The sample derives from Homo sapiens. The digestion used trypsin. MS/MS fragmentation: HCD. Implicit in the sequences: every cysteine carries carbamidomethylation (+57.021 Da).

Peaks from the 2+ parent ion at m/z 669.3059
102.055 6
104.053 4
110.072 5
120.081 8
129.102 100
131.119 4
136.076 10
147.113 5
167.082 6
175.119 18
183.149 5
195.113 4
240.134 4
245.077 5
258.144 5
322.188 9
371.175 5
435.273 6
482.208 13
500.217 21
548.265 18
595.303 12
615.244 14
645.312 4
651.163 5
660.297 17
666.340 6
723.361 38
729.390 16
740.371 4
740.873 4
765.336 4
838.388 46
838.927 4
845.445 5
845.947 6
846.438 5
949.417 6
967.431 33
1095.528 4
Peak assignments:
y1 175.119
y2 322.188
y3 435.273
y4 595.303
y5 666.340
y6 723.361
y7 838.388
y8 967.431
y9 1095.528
y9 2+ 548.265
b3 371.175
b4 500.217
b5 615.244
y8-H2O 949.417
b4-H2O 482.208
prec-H2O 2+ 660.297
internal KE-H2O 240.134
internal ED 245.077
internal KE 258.144
immonium E 102.055
immonium M 104.053
immonium F 120.081
Leading candidate: (pyro)-QMKEDGACLFR - 0.99
Theoretical neutral mass: 1336.5904 Da
Share of listed intensity explained: 60%
Bond coverage: 9 of 10
Protein match: OTU domain-containing protein 5 (OTUD5, Q96G74)
Organism: Homo sapiens